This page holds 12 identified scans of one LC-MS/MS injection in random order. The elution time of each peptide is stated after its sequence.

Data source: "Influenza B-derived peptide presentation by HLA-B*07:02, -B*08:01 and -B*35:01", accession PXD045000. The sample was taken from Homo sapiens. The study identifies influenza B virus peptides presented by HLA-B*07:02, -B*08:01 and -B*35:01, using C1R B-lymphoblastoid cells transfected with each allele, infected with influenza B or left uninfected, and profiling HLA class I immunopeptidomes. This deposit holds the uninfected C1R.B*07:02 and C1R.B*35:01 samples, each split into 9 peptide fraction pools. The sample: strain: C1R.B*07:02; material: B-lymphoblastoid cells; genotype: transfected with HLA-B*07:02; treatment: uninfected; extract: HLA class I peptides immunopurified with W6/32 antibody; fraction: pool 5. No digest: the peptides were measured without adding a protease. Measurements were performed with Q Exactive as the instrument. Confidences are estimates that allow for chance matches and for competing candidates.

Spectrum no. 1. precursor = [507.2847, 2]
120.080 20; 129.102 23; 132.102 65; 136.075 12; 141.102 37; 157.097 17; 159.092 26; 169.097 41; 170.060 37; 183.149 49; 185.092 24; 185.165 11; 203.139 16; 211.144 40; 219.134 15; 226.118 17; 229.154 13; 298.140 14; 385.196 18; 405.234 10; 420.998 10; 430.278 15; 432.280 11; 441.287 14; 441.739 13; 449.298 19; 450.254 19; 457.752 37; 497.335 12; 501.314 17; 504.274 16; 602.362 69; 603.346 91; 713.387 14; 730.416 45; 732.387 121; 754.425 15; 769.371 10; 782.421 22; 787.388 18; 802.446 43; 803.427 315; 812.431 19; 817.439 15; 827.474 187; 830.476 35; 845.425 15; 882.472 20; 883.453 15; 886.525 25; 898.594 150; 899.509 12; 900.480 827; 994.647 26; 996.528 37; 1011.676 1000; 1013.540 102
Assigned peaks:
900.480	y8
803.427	y7
732.387	y6
603.346	y5
132.102	y1
183.149	a2
169.097	int(PA)
211.144	b2
141.102	int(PA-CO)
882.472	b8
504.274	y4
883.453	y8-NH3
219.134	y2
298.140	int(PAE)
441.739	b8 2+
Top candidate: LPAEVRESL (99%)
Retention time: 37.5 min

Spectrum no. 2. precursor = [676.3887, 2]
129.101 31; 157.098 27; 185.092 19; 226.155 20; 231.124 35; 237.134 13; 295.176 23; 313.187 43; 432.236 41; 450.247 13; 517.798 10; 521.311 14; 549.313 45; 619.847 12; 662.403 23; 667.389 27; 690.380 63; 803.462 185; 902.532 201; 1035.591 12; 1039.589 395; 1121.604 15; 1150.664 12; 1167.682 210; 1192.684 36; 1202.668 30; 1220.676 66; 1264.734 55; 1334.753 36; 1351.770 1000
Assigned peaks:
1351.770	p
1039.589	y9
1167.682	y10
902.532	y8
803.462	y7
1220.676	b11
690.380	y6
1264.734	y11
549.313	b5
313.187	b3
432.236	b4-H2O
1192.684	a11
1202.668	b11-H2O
667.389	p-H2O 2+
157.098	a2
662.403	b6
295.176	b3-H2O
226.155	int(PK)
185.092	b2
1121.604	b10
237.134	int(HV)
450.247	b4
1150.664	y10-NH3
517.798	b9 2+
Top candidate: SPKHVLSERSVL (99%)
Retention time: 25.9 min

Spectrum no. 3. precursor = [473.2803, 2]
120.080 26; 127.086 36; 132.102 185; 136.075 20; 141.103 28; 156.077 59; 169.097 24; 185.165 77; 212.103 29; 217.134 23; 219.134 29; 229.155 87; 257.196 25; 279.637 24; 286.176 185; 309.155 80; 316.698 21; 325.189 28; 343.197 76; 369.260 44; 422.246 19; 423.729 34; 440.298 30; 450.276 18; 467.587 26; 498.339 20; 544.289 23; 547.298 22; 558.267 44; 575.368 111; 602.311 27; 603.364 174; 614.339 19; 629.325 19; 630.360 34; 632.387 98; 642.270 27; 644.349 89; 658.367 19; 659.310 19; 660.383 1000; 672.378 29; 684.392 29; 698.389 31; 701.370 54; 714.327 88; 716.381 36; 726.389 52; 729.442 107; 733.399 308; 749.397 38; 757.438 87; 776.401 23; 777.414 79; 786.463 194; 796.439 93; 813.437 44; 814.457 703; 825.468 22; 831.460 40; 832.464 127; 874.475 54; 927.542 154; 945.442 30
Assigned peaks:
660.383	b6
814.457	b8
733.399	y7
786.463	a8
132.102	y1
286.176	y3
603.364	b5
832.464	y8
575.368	a5
729.442	a7
632.387	a6
796.439	b8-H2O
757.438	b7
185.165	a2
343.197	y4
369.260	b3
440.298	b4
212.103	int(GPG)
325.189	y4-H2O
136.075	imm Y
Top candidate: LVRAYGPGL (99%)
Retention time: 36.1 min

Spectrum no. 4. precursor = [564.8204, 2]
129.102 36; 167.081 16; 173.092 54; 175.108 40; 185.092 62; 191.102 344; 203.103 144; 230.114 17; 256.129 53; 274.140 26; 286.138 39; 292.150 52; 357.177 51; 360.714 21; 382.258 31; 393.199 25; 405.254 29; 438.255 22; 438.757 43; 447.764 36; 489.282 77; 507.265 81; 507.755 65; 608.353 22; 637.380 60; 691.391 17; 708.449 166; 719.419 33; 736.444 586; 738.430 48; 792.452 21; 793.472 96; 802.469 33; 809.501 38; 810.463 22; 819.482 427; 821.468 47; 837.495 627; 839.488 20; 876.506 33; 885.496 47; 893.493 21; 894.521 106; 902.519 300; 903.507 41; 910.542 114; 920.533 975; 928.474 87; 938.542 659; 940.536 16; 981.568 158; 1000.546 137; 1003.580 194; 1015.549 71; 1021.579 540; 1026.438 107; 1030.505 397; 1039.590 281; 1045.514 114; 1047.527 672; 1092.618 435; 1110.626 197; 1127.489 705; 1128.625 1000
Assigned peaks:
920.533	b9-H2O
938.542	b9
837.495	b8
736.444	b7
1021.579	b10-H2O
819.482	b8-H2O
191.102	y2
1039.590	b10
708.449	a7
203.103	int(TT)
1000.546	y10
910.542	a9
185.092	int(PS)
637.380	b6
173.092	y2-H2O
256.129	int(PSA)
292.150	y3
885.496	y9-H2O
903.507	y9
175.108	int(TT-CO)
809.501	a8
719.419	b7-NH3
382.258	b3
274.140	y3-H2O
393.199	y4
608.353	int(PRPSAV)
167.081	int(PS-H2O)
Top candidate: KPRPSAVTTTA (99%)
Retention time: 18.7 min

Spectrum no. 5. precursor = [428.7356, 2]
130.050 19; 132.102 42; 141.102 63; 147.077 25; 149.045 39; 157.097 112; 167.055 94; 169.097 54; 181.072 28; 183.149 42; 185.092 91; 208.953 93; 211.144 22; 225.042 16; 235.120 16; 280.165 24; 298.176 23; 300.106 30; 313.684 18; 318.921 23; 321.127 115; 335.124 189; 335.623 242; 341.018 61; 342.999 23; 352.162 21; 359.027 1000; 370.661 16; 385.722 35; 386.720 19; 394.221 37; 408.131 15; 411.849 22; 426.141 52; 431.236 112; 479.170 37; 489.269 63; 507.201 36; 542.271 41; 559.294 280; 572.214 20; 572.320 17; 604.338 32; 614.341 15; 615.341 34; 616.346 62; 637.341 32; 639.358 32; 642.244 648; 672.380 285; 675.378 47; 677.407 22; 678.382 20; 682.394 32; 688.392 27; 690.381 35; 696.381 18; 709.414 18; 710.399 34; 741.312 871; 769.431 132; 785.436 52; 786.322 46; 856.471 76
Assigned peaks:
672.380	y7
559.294	y6
769.431	y8
431.236	y5
157.097	a2
185.092	b2
542.271	y6-NH3
710.399	b7
682.394	a7
639.358	b6
147.077	y2
280.165	b3-H2O
298.176	b3
Top candidate: SPLQGRAGA (99%)
Retention time: 21.3 min

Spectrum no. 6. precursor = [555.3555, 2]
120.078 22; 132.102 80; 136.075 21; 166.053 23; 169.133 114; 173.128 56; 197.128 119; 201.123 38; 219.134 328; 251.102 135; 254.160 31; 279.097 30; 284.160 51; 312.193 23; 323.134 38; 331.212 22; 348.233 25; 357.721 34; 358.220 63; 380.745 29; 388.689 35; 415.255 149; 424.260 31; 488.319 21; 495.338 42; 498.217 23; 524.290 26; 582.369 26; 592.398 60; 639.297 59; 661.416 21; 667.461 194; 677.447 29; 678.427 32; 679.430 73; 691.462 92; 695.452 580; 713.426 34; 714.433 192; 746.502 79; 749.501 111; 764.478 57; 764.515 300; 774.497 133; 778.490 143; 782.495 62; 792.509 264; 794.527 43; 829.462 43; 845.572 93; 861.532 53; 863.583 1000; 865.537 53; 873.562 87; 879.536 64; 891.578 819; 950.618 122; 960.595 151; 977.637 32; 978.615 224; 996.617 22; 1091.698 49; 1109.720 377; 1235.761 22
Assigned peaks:
863.583	a8
891.578	b8
695.452	b6
219.134	y2
764.515	a7
792.509	b7
978.615	b9
667.461	a6
960.595	b9-H2O
415.255	y4
774.497	b7-H2O
950.618	a9
197.128	int(PV)
169.133	int(PV-CO)
873.562	b8-H2O
132.102	y1
284.160	int(PVS)
495.338	b4
201.123	y2-H2O
678.427	b6-NH3
254.160	b2
677.447	b6-H2O
582.369	b5
348.233	b6 2+
Top candidate: RPKISLPVSL (99%)
Retention time: 44.5 min

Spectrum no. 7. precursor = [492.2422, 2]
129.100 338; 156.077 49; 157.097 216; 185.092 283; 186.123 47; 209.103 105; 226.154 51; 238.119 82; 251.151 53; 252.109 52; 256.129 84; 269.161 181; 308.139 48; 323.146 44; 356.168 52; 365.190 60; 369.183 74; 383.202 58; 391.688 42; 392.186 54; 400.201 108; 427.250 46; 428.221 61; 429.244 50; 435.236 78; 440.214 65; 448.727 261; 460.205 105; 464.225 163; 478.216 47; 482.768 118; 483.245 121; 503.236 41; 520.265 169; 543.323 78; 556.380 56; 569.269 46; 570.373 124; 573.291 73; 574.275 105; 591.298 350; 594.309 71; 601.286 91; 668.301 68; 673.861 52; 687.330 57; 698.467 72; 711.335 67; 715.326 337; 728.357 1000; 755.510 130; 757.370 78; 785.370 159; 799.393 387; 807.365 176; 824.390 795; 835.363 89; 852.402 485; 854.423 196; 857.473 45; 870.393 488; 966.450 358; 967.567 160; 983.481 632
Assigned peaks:
728.357	y6
983.481	p
799.393	y7
591.298	y5
715.326	b7
185.092	b2
448.727	y8 2+
157.097	a2
269.161	y2
520.265	y4
464.225	b5
400.201	y7 2+
574.275	y5-NH3
209.103	int(AH)
460.205	int(HAHN)
601.286	b6
835.363	b8-NH3
256.129	b3
238.119	b3-H2O
573.291	a6
711.335	y6-NH3
440.214	y8-NH3 2+
365.190	y3-H2O
383.202	y3
687.330	a7
251.151	y2-H2O
252.109	int(HN)
356.168	y6-NH3 2+
323.146	int(AHN)
391.688	y7-NH3 2+
503.236	y4-NH3
Top candidate: SPAHAHNHL (99%)
Retention time: 17.6 min

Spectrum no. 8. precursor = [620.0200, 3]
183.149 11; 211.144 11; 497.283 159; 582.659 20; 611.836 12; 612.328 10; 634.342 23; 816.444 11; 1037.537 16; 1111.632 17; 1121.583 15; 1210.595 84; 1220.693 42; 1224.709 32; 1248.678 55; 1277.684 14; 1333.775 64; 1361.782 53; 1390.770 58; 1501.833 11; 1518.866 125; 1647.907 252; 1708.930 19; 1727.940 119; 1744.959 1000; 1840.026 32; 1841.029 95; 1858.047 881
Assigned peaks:
1744.959	y15
1858.047	p
1647.907	y14
497.283	y5
1518.866	y13
1727.940	y15-NH3
1390.770	y12
1224.709	b10
634.342	y6
1121.583	y10
1277.684	y11
183.149	a2
1501.833	y13-NH3
211.144	b2
Top candidate: LPEKLRPLYNHPAGPR (99%)
Retention time: 28.0 min

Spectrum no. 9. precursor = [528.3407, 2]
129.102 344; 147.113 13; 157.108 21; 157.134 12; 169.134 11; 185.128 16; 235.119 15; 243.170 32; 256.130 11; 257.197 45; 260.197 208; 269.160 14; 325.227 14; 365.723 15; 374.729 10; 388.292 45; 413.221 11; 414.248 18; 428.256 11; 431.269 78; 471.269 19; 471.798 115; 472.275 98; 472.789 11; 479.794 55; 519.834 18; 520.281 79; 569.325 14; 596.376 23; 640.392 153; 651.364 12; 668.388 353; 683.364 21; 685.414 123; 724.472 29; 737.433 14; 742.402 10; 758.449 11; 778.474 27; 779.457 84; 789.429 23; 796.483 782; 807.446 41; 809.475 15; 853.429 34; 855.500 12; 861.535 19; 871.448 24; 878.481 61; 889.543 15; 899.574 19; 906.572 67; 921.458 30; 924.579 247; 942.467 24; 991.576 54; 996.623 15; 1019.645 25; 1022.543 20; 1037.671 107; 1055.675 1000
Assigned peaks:
1055.675	p
796.483	b7
668.388	b6
924.579	b8
260.197	y2
640.392	a6
779.457	b7-NH3
906.572	b8-H2O
388.292	y3
257.197	int(KK)
243.170	y2-NH3
778.474	b7-H2O
899.574	y8
569.325	b5
325.227	int(PVK)
651.364	b6-NH3
413.221	int(PAFP)
Top candidate: RPAFPVKKL (99%)
Retention time: 26.2 min

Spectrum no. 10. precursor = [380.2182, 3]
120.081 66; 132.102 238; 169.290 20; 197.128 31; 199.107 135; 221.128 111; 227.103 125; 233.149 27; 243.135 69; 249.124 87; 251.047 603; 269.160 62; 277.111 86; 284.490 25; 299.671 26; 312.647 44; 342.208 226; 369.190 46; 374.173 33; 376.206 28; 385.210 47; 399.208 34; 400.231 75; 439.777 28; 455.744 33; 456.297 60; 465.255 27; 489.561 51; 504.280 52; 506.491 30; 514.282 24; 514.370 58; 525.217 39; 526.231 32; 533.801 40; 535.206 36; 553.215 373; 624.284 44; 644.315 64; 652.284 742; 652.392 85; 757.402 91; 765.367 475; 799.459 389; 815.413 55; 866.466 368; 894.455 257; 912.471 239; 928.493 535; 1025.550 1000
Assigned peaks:
1025.550	y8
928.493	y7
799.459	y6
132.102	y1
757.402	b6
652.392	y5
400.231	y6 2+
120.081	imm F
644.315	int(PEFNR)
269.160	y2
504.280	b8 2+
455.744	y7-H2O 2+
374.173	int(PEF)
Top candidate: LPEFNRLHL (98%)
Retention time: 46.4 min

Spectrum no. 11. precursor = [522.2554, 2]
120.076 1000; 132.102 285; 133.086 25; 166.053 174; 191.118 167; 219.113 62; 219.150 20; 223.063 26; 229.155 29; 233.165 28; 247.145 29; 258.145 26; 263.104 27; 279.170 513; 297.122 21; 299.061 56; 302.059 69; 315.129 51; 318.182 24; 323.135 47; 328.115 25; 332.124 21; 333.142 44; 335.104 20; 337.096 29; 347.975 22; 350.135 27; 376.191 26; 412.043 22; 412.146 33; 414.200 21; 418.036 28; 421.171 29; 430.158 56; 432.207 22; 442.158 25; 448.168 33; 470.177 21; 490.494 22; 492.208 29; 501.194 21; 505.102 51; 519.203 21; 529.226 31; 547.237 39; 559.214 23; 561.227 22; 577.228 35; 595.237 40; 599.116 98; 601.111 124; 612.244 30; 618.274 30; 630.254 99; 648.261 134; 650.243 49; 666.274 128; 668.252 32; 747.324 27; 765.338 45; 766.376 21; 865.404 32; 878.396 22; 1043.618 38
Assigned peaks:
279.170	y2
132.102	y1
191.118	a2
648.261	b7-H2O
666.274	b7
219.113	b2
765.338	b8
333.142	int(SSSA)
595.237	b6
577.228	b6-H2O
421.171	b4
747.324	b8-H2O
350.135	int(FDS)
258.145	int(SAV)
318.182	int(AVF)
332.124	int(FDS-H2O)
Top candidate: AFDSSSAVFL (99%)
Retention time: 69.8 min

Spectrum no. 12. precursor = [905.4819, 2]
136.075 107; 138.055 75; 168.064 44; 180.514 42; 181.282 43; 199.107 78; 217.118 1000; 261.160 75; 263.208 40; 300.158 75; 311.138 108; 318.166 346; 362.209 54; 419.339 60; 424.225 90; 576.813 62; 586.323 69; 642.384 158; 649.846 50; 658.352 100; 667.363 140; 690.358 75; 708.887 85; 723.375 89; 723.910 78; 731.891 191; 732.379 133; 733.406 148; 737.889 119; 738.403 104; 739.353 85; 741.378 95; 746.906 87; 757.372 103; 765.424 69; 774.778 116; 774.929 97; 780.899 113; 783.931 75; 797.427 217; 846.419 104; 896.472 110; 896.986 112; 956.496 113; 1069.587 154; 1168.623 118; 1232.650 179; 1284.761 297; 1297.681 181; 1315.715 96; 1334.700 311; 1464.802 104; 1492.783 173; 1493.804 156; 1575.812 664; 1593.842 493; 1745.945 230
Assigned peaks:
217.118	y2
1575.812	b13-H2O
1593.842	b13
318.166	y3
797.427	b13 2+
1232.650	b10
1492.783	b12
1069.587	b9
737.889	b12-H2O 2+
956.496	b8
896.986	p-NH3 2+
896.472	p-H2O 2+
311.138	int(YF)
136.075	imm Y
738.403	b12-NH3 2+
1464.802	a12
757.372	b6
1315.715	b11-CH4SO
741.378	y6
424.225	int(LYF)
723.375	y6-H2O
746.906	b12 2+
739.353	b6-H2O
199.107	a2
783.931	y13-NH3 2+
261.160	int(FI)
300.158	y3-H2O
690.358	b11 2+
362.209	int(FIT)
Top candidate: EPVRQM(ox)KALYFITPT (99%)
Retention time: 43.8 min